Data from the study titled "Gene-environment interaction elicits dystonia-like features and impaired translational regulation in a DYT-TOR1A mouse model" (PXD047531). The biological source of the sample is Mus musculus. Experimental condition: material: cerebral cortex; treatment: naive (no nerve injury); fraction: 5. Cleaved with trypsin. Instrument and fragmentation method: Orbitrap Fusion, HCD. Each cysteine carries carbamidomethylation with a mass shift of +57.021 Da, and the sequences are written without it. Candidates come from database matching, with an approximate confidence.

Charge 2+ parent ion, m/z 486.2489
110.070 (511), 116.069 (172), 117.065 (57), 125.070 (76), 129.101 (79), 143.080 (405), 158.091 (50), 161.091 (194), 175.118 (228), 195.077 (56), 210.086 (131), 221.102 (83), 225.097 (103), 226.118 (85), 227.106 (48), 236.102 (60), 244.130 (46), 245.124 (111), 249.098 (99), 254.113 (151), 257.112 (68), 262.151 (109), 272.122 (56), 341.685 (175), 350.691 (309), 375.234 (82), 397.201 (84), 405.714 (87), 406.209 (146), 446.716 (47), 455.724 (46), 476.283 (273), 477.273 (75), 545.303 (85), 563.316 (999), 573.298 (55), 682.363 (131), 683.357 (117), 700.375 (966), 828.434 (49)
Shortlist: {"[Acetyl]-TQHSTLSR": "highly likely"}
Elemental formula: C39H66N14O15; Monoisotopic mass: 970.4832 Da; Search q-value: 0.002; Measured neutral mass: 970.483 Da; Order not fixed by the main ion series: none
Peak annotations: 175.118 is y1+, 262.151 is y2+, 375.234 is y3+, 476.283 is y4+, 563.316 is y5+, 700.375 is y6+, 350.691 is y6++, 828.434 is y7+, 272.122 is b2+, 158.091 is y1-NH3+, 245.124 is y2-NH3+, 545.303 is y5-H2O+, 682.363 is y6-H2O+, 341.685 is y6-H2O++, 405.714 is y7-H2O++, 406.209 is y7-NH3++, 254.113 is b2-H2O+, 116.069 is a1+, 244.130 is a2+, 225.097 is internal HS, 110.070 is Imm-H